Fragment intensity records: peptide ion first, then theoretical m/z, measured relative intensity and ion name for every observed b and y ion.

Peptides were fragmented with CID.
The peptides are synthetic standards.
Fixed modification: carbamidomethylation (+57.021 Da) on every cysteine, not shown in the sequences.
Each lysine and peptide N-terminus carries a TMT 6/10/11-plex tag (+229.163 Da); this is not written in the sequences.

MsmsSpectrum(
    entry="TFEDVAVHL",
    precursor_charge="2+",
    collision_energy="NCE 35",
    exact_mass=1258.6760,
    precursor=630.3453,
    msms={269.161: (310, "y2"), 269.671: (30, "y5(2+)"), 368.229: (50, "y3"), 439.266: (20, "y4"), 538.335: (160, "y5"), 564.798: (819, "b8(2+)"), 607.329: (50, "b3"), 653.362: (10, "y6"), 722.356: (320, "b4"), 821.424: (90, "b5"), 892.461: (340, "b6"), 991.530: (999, "b7")}
)

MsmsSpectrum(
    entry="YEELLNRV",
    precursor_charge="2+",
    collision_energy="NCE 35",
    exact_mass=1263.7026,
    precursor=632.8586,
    msms={274.187: (30, "y2"), 307.703: (10, "y5(2+)"), 372.224: (20, "y6(2+)"), 388.230: (140, "y3"), 393.234: (190, "b1"), 501.314: (250, "y4"), 522.276: (390, "b2"), 574.319: (999, "b7(2+)"), 614.398: (669, "y5"), 651.319: (599, "b3"), 743.441: (310, "y6"), 764.403: (599, "b4"), 872.484: (250, "y7"), 877.487: (539, "b5"), 991.530: (230, "b6")}
)

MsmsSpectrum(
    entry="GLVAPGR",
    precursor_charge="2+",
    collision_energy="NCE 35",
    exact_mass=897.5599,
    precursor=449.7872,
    msms={175.119: (150, "y1"), 287.192: (100, "b1"), 329.193: (110, "y3"), 400.230: (330, "y4"), 499.299: (629, "y5"), 570.381: (999, "b4"), 612.383: (70, "y6"), 667.434: (20, "b5"), 724.456: (220, "b6")}
)

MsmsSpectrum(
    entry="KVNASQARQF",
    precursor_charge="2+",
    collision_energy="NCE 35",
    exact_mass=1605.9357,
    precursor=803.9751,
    msms={450.246: (51, "y3"), 479.808: (26, "b5(2+)"), 521.283: (51, "y4"), 543.837: (230, "b6(2+)"), 579.356: (230, "b7(2+)"), 587.428: (435, "b1"), 649.342: (487, "y5"), 657.406: (999, "b8(2+)"), 686.497: (154, "b2"), 721.436: (282, "b9(2+)"), 736.374: (154, "y6"), 871.577: (128, "b4"), 921.454: (230, "y8"), 958.609: (102, "b5"), 1020.522: (359, "y9"), 1086.667: (128, "b6"), 1157.704: (128, "b7")}
)

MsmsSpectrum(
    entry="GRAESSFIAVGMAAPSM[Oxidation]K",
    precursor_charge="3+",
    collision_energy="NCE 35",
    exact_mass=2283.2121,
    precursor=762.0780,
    msms={322.190: (20, "b4(2+)"), 354.202: (80, "y4(2+)"), 376.276: (80, "y1"), 389.720: (50, "y5(2+)"), 482.756: (30, "b7(2+)"), 490.759: (10, "y7(2+)"), 519.270: (10, "y8(2+)"), 523.311: (30, "y2"), 539.298: (30, "b8(2+)"), 574.817: (230, "b9(2+)"), 604.322: (20, "y10(2+)"), 610.343: (60, "y3"), 624.351: (280, "b10(2+)"), 643.372: (220, "b4"), 652.862: (420, "b11(2+)"), 660.865: (10, "y11(2+)"), 707.396: (549, "y4"), 718.382: (450, "b12(2+)"), 730.405: (200, "b5"), 734.399: (110, "y12(2+)"), 753.900: (270, "b13(2+)"), 777.915: (10, "y13(2+)"), 778.433: (140, "y5"), 789.419: (999, "b14(2+)"), 821.431: (120, "y14(2+)"), 837.945: (30, "b15(2+)"), 849.470: (90, "y6"), 881.461: (20, "b16(2+)"), 885.952: (10, "y15(2+)"), 954.979: (10, "b17(2+)"), 964.505: (50, "b7"), 980.511: (30, "y7"), 1037.532: (80, "y8"), 1077.589: (20, "b8"), 1148.626: (40, "b9"), 1247.695: (20, "b10"), 1304.716: (10, "b11"), 1506.794: (10, "b13"), 1577.831: (20, "b14")}
)

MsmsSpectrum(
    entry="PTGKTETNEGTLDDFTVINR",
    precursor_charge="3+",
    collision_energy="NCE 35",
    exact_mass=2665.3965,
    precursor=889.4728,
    msms={289.162: (20, "y2"), 402.246: (40, "y3"), 421.779: (30, "b4(2+)"), 428.271: (20, "b2"), 472.302: (40, "b5(2+)"), 485.292: (20, "b3"), 501.314: (50, "y4"), 536.824: (230, "b6(2+)"), 546.788: (10, "y9(2+)"), 587.348: (90, "b7(2+)"), 602.362: (40, "y5"), 644.369: (230, "b8(2+)"), 690.344: (20, "y12(2+)"), 708.890: (320, "b9(2+)"), 737.401: (160, "b10(2+)"), 747.365: (20, "y13(2+)"), 749.430: (619, "y6"), 787.925: (170, "b11(2+)"), 797.889: (20, "y14(2+)"), 842.550: (30, "b4"), 844.467: (200, "b12(2+)"), 862.410: (100, "y15(2+)"), 864.457: (430, "y7"), 901.980: (290, "b13(2+)"), 943.598: (20, "b5"), 959.494: (999, "b14(2+)"), 979.484: (150, "y8"), 1033.028: (100, "b15(2+)"), 1072.640: (30, "b6"), 1083.552: (110, "b16(2+)"), 1092.568: (120, "y9"), 1120.074: (60, "y18(2+)"), 1133.086: (150, "b17(2+)"), 1170.598: (60, "y19(2+)"), 1173.688: (10, "b7"), 1189.628: (70, "b18(2+)"), 1193.616: (60, "y10"), 1246.650: (220, "b19(2+)"), 1250.638: (250, "y11"), 1287.731: (20, "b8"), 1379.680: (50, "y12"), 1416.773: (20, "b9"), 1493.723: (30, "y13"), 1594.771: (100, "y14"), 1824.861: (10, "y16")}
)

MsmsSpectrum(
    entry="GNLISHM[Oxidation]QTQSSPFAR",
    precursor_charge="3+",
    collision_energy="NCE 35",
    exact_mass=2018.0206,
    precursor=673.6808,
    msms={426.250: (666, "b6(2+)"), 490.277: (666, "y4"), 499.768: (833, "b7(2+)"), 514.319: (500, "b3"), 563.797: (833, "b8(2+)"), 577.309: (333, "y5"), 584.774: (333, "y10(2+)"), 614.321: (333, "b9(2+)"), 627.403: (999, "b4"), 664.341: (833, "y6"), 696.820: (500, "y12(2+)"), 714.435: (999, "b5"), 721.867: (166, "b11(2+)"), 792.400: (833, "y7"), 851.494: (666, "b6"), 887.443: (333, "b14(2+)"), 893.448: (999, "y8"), 922.962: (999, "b15(2+)"), 1021.506: (666, "y9"), 1168.542: (166, "y10")}
)

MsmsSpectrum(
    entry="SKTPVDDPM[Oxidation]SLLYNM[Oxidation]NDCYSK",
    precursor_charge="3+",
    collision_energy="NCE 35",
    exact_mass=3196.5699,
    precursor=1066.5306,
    msms={376.276: (125, "y1"), 463.308: (62, "y2"), 486.318: (31, "b5(2+)"), 508.239: (31, "y6(2+)"), 543.832: (546, "b6(2+)"), 601.345: (999, "b7(2+)"), 626.371: (78, "y3"), 638.779: (31, "y8(2+)"), 649.871: (31, "b8(2+)"), 674.460: (16, "b2"), 720.310: (62, "y9(2+)"), 723.389: (62, "b9(2+)"), 766.905: (62, "b10(2+)"), 775.508: (78, "b3"), 776.852: (31, "y10(2+)"), 786.402: (156, "y4"), 823.447: (234, "b11(2+)"), 876.910: (16, "y12(2+)"), 879.989: (359, "b12(2+)"), 901.429: (78, "y5"), 950.428: (16, "y13(2+)"), 961.521: (250, "b13(2+)"), 971.629: (31, "b5"), 998.954: (94, "y14(2+)"), 1015.472: (156, "y6"), 1018.542: (234, "b14(2+)"), 1086.656: (109, "b6"), 1092.060: (47, "b15(2+)"), 1113.981: (16, "y16(2+)"), 1149.082: (62, "b16(2+)"), 1162.507: (78, "y7"), 1163.516: (47, "y17(2+)"), 1201.683: (203, "b7"), 1206.595: (62, "b17(2+)"), 1212.042: (109, "y18(2+)"), 1276.550: (187, "y8"), 1286.610: (47, "b18(2+)"), 1368.142: (78, "b19(2+)"), 1411.658: (62, "b20(2+)"), 1439.613: (234, "y9"), 1441.195: (62, "y20(2+)"), 1445.771: (31, "b9"), 1552.697: (78, "y10"), 1645.887: (16, "b11"), 1758.971: (31, "b12"), 1922.035: (16, "b13"), 1996.902: (78, "y14")}
)

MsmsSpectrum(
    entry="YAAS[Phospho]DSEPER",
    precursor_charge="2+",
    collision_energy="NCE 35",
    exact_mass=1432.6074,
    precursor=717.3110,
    msms={304.162: (40, "y2"), 393.234: (140, "b1"), 401.214: (569, "y3"), 450.161: (10, "y7(2+)"), 464.271: (90, "b2"), 485.679: (30, "y8(2+)"), 521.198: (20, "y9(2+)"), 530.257: (160, "y4"), 535.308: (90, "b3"), 617.289: (999, "y5"), 702.306: (170, "b4"), 732.316: (220, "y6"), 817.333: (280, "b5"), 899.314: (40, "y7"), 904.365: (40, "b6"), 970.351: (20, "y8"), 1033.408: (200, "b7"), 1041.388: (40, "y9"), 1130.460: (20, "b8"), 1259.503: (80, "b9")}
)

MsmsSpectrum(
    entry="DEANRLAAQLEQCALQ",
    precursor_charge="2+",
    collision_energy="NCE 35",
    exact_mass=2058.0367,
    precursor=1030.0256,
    msms={345.197: (70, "b1"), 474.240: (60, "b2"), 491.228: (10, "y4"), 545.277: (20, "b3"), 599.823: (50, "b9(2+)"), 656.365: (40, "b10(2+)"), 659.320: (20, "b4"), 720.886: (180, "b11(2+)"), 784.915: (200, "b12(2+)"), 793.409: (20, "y14(2+)"), 815.421: (40, "b5"), 864.930: (460, "b13(2+)"), 900.449: (999, "b14(2+)"), 928.505: (50, "b6"), 956.991: (480, "b15(2+)"), 989.472: (10, "y8"), 999.542: (130, "b7"), 1070.579: (110, "b8"), 1198.638: (120, "b9"), 1311.722: (110, "b10"), 1400.731: (10, "y12"), 1440.764: (140, "b11"), 1514.774: (10, "y13"), 1568.823: (80, "b12"), 1585.812: (30, "y14"), 1714.854: (50, "y15"), 1799.891: (10, "b14")}
)

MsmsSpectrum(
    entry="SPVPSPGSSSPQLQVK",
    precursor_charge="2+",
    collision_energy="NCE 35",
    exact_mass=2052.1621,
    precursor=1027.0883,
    msms={317.202: (160, "b1"), 376.276: (280, "y1"), 414.255: (50, "b2"), 475.344: (150, "y2"), 513.323: (749, "b3"), 603.403: (180, "y3"), 610.376: (10, "b4"), 678.888: (539, "y11(2+)"), 697.408: (320, "b5"), 716.487: (140, "y4"), 722.404: (30, "y12(2+)"), 770.930: (450, "y13(2+)"), 820.464: (30, "y14(2+)"), 844.545: (20, "y5"), 851.482: (40, "b7"), 868.991: (280, "y15(2+)"), 938.514: (110, "b8"), 941.598: (619, "y6"), 1028.630: (40, "y7"), 1112.578: (230, "b10"), 1115.662: (160, "y8"), 1202.694: (90, "y9"), 1259.716: (50, "y10"), 1337.690: (60, "b12"), 1356.768: (589, "y11"), 1443.800: (70, "y12"), 1450.774: (120, "b13"), 1540.853: (999, "y13"), 1578.833: (130, "b14"), 1639.922: (20, "y14"), 1677.901: (170, "b15"), 1736.974: (220, "y15")}
)

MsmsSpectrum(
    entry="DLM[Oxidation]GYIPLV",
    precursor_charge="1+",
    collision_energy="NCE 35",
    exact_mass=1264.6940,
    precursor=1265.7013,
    msms={458.281: (20, "b2"), 605.317: (30, "b3"), 662.338: (20, "b4"), 825.401: (370, "b5"), 938.485: (999, "b6"), 1035.538: (10, "b7"), 1148.622: (160, "b8")}
)

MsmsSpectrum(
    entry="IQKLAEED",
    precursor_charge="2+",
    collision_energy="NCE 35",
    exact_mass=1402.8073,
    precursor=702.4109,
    msms={343.254: (110, "b1"), 471.313: (250, "b2"), 506.850: (270, "b5(2+)"), 571.371: (839, "b6(2+)"), 635.892: (999, "b7(2+)"), 828.571: (30, "b3"), 933.509: (90, "y6"), 941.655: (20, "b4"), 1012.692: (30, "b5"), 1061.568: (120, "y7"), 1141.734: (20, "b6")}
)

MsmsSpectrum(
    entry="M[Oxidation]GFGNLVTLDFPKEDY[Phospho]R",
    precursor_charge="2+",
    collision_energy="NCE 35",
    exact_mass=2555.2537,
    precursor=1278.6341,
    msms={377.206: (10, "b1"), 418.149: (210, "y2"), 434.227: (10, "b2"), 533.176: (50, "y3"), 581.295: (30, "b3"), 638.317: (30, "b4"), 662.218: (30, "y4"), 689.816: (20, "y8(2+)"), 752.360: (70, "b5"), 846.416: (70, "y11(2+)"), 865.444: (120, "b6"), 948.029: (40, "b13(2+)"), 959.979: (10, "y13(2+)"), 964.512: (270, "b7"), 988.490: (30, "y14(2+)"), 1012.550: (40, "b14(2+)"), 1019.476: (120, "y5"), 1062.024: (50, "y15(2+)"), 1065.560: (90, "b8"), 1070.063: (140, "b15(2+)"), 1090.535: (130, "y16(2+)"), 1116.529: (310, "y6"), 1178.644: (260, "b9"), 1191.578: (120, "b16(2+)"), 1263.597: (819, "y7"), 1293.671: (999, "b10"), 1378.624: (250, "y8"), 1440.740: (150, "b11"), 1491.708: (90, "y9"), 1592.756: (240, "y10"), 1691.824: (100, "y11"), 1804.908: (40, "y12"), 1895.050: (30, "b13"), 1918.951: (20, "y13"), 1975.973: (40, "y14")}
)